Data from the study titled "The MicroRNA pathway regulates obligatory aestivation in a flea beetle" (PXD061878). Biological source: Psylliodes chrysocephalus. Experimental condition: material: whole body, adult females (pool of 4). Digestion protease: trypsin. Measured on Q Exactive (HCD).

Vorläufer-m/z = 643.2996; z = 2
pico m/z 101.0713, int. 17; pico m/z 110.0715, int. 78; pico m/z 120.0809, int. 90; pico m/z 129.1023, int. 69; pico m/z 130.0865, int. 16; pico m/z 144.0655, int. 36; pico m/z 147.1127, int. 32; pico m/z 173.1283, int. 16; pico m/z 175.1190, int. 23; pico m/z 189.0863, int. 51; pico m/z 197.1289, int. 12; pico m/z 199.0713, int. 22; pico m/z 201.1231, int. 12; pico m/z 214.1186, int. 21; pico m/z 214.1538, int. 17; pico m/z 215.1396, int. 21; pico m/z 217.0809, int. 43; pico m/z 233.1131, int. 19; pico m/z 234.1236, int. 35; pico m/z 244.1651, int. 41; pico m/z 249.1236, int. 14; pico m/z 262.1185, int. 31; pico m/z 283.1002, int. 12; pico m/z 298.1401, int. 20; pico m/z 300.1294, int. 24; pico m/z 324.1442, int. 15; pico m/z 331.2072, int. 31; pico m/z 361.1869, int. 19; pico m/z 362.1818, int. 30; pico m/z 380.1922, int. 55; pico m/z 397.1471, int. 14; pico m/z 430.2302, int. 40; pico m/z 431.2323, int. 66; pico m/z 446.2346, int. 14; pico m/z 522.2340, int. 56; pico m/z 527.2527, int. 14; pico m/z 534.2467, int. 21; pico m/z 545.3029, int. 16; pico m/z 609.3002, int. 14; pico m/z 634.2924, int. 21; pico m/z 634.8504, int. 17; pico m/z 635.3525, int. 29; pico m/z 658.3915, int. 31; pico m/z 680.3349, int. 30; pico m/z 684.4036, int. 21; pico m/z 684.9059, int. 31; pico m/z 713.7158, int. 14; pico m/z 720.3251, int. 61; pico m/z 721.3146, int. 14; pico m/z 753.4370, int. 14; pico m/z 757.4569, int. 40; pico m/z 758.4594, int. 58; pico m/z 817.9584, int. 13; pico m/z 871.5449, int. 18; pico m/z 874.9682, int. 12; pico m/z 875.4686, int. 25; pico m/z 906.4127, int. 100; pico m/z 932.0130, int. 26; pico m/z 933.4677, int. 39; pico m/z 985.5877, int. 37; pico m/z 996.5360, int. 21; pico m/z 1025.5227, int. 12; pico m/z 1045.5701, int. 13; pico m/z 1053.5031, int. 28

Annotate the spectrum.
175.1190: y1, 534.2467: y4, 720.3251: y5, 906.4127: y6, 522.2340: y7++, 380.1922: b3, 362.1818: b3-H2O, 215.1396: a2, 634.2924: precursor-H2O++, 110.0715: Imm-H

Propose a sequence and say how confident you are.
ELHWWMNNR
ID confidence: 99%